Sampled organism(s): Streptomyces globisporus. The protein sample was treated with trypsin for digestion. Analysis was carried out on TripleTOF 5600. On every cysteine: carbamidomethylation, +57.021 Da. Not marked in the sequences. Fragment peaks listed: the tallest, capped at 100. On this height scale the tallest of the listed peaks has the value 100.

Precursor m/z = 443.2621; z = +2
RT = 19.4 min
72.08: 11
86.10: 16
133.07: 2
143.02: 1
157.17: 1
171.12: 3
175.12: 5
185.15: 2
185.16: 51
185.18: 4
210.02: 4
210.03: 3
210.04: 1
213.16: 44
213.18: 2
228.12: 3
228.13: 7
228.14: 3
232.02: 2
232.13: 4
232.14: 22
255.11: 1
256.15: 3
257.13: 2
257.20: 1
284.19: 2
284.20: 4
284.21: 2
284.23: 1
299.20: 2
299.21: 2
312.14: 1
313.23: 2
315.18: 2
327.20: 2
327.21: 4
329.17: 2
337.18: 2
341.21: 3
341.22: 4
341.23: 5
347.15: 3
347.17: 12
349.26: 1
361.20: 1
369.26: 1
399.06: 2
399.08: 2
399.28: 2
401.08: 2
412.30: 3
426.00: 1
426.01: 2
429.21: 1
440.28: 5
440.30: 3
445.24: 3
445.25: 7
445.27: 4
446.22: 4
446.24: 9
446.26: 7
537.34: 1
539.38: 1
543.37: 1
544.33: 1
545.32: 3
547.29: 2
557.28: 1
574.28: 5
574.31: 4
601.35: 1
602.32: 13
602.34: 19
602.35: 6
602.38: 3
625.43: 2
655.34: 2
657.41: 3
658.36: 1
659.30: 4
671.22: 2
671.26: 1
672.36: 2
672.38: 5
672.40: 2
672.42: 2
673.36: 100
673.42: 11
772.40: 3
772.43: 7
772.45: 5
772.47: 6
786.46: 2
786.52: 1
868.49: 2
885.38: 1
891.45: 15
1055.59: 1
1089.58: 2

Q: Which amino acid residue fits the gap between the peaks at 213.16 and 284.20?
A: They sit 71.04 apart, and that matches alanine (A) (residue mass 71.04).

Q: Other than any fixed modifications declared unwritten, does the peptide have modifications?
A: Yes, namely deamidation on N7.

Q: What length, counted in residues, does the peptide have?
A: 9 amino acid residues.

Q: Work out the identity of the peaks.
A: 175.12 (y1), 232.14 (y2), 347.17 (y3), 545.32 (y5), 602.32 (y6), 673.36 (y7), 337.18 (y7²⁺), 772.43 (y8), 213.16 (b2), 284.20 (b3), 341.22 (b4), 440.28 (b5), 429.21 (y4-NH3), 185.16 (a2), 171.12 (int. VA), 228.13 (int. VAG), 327.21 (int. VAGV), 72.08 (immonium V), 86.10 (immonium L/I)

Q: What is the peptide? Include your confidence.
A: LVAGVVN(deam)GR
ID confidence: 0.99

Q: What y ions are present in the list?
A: y1, y2, y3, y5, y6, y7 and y8.

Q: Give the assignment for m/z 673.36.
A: That peak, m/z 673.36, is y7: the last 7 residues (AGVVNGR), charge 1+.

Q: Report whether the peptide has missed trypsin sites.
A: No, none.